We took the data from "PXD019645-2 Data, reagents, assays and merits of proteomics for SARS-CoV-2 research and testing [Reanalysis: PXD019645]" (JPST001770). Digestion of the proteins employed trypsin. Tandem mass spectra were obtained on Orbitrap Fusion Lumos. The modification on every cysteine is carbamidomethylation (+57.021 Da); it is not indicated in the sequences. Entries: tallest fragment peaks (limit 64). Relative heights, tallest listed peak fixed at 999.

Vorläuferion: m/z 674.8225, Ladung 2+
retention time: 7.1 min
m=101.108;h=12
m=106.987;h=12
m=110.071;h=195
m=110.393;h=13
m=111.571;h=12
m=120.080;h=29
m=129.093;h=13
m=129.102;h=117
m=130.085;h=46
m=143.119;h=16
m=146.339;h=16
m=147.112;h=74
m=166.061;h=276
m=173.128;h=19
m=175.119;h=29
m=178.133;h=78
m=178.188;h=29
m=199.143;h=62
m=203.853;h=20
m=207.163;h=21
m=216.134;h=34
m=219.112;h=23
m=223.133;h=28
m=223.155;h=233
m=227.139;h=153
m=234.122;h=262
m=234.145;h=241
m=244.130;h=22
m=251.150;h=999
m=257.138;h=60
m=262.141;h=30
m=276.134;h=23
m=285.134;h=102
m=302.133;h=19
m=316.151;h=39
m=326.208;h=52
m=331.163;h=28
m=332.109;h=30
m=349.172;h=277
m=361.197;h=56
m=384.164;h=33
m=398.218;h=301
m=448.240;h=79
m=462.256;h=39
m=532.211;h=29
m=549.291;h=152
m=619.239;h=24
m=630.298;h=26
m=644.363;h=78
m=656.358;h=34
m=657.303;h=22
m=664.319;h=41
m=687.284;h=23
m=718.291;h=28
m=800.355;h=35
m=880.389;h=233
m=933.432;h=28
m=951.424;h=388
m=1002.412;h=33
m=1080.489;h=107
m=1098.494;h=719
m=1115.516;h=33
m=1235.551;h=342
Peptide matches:
1. LHFASEDSLDSK (99%)
Modifications: none; Elemental formula: C58H89N15O22; Mass error: -0.2 ppm; Share of listed intensity explained: 74%; Backbone bonds with an ion: 10 of 11; Precursor neutral mass: 1347.630 Da
Fragment annotation:
m/z 147.112: y1
m/z 234.145: y2
m/z 349.172: y3
m/z 462.256: y4
m/z 549.291: y5
m/z 664.319: y6
m/z 880.389: y8
m/z 951.424: y9
m/z 1098.494: y10
m/z 1235.551: y11
m/z 251.150: b2
m/z 398.218: b3
m/z 800.355: b7
m/z 129.102: y1-H2O
m/z 130.085: y1-NH3
m/z 216.134: y2-H2O
m/z 331.163: y3-H2O
m/z 1080.489: y10-H2O
m/z 223.155: a2
m/z 219.112: FA internal
m/z 257.138: HF-CO internal
m/z 285.134: HF internal
m/z 316.151: DSL internal
m/z 332.109: SED internal
m/z 101.108: K immonium
m/z 110.071: H immonium
m/z 120.080: F immonium